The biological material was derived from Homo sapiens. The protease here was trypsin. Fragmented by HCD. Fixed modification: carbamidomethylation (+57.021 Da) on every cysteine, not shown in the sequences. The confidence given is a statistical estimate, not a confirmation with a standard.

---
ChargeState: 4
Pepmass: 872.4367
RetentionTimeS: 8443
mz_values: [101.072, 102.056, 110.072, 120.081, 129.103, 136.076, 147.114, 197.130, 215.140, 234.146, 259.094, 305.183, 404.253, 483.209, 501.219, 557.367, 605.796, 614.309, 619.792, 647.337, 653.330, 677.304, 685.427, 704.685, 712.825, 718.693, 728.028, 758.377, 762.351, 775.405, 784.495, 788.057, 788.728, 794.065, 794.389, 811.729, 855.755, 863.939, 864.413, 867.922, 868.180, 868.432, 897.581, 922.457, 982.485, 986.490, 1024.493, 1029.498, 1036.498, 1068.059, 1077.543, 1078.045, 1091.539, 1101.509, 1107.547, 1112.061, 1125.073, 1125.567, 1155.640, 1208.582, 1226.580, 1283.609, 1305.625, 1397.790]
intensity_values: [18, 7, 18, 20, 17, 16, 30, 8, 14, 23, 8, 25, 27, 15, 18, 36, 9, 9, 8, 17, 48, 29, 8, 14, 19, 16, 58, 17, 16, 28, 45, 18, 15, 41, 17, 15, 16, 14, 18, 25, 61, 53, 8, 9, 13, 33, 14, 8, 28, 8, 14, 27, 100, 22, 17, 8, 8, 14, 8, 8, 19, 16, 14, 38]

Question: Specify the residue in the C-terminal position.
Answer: Lysine, symbol K.

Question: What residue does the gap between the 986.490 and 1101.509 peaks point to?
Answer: The two peaks differ by 115.019; this matches aspartate (D), residue mass 115.027.

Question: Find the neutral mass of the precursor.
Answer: The value is 3485.718 Da, the product of (m/z − 1.00728) and 4.

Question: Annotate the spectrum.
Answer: 1091.539 -> b_20++ | 868.180 -> precursor-NH3++++ | 728.028 -> b_20+++ | 868.432 -> precursor-NH3++++ M+1 | 653.330 -> y_12++ | 794.065 -> b_22+++ | 986.490 -> b_9+ | 147.114 -> y_1+ | 677.304 -> b_12++ | 1036.498 -> y_9+ | 775.405 -> y_7+ | 404.253 -> y_4+ | 867.922 -> precursor-H2O++++ | 305.183 -> y_3+ | 1101.509 -> b_10+ | 120.081 -> F immonium | 712.825 -> b_13++ | 101.072 -> Q immonium | 110.072 -> H immonium | 129.103 -> y_1-H2O+ | 1107.547 -> y_10+ | 758.377 -> b_7+ | 647.337 -> y_6+ | 855.755 -> b_24+++ | 762.351 -> b_14++ | 1024.493 -> y_28+++ | 1305.625 -> y_12+ | 1125.567 -> y_21++ M+1 | 982.485 -> y_18++ | 922.457 -> y_8+ | 619.792 -> b_11++ | 1208.582 -> y_11+ | 1125.073 -> y_21++ | 102.056 -> E immonium

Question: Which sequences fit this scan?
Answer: SSQLGREIDDHDAVLRFNGAPTANFQQDVGTK
Probability: 99%
Other contenders: n/a

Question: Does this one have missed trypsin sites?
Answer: 2 altogether: after R6 and R16.